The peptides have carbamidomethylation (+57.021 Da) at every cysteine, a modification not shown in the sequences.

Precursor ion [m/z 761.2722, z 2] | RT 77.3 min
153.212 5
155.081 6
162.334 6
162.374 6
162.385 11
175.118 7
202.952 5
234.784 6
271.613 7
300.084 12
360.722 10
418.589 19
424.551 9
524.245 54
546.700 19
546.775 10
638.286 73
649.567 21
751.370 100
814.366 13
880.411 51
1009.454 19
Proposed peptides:
- DDS[Phospho]DEELNSFDR: 0.99
Chemical formula: C57H85N16O31P; Calculated mass: 1520.5304 Da; Error: -0.4 ppm; Matched intensity: 67%; Bonds covered: 6 of 11; Source protein: Prostaglandin E synthase 3 (LOC113065460, A0A6P6M9D2); Location: 111-122; Termini: one end was not made by the enzyme; Order not fixed by the main ion series: D1-D4, S9-D11
Fragment matches: 175.118 y1; 524.245 y4; 638.286 y5; 751.370 y6; 880.411 y7; 1009.454 y8; 300.084 b3-H3PO4

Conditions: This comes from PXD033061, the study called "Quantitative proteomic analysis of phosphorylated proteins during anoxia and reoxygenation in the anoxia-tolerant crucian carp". This sample is of Carassius carassius origin. Conditions of this sample: material: brain; extract: phosphopeptides (TiO2 enrichment). Digestion of the proteins employed trypsin. The mass spectrometer used for acquisition was Q Exactive.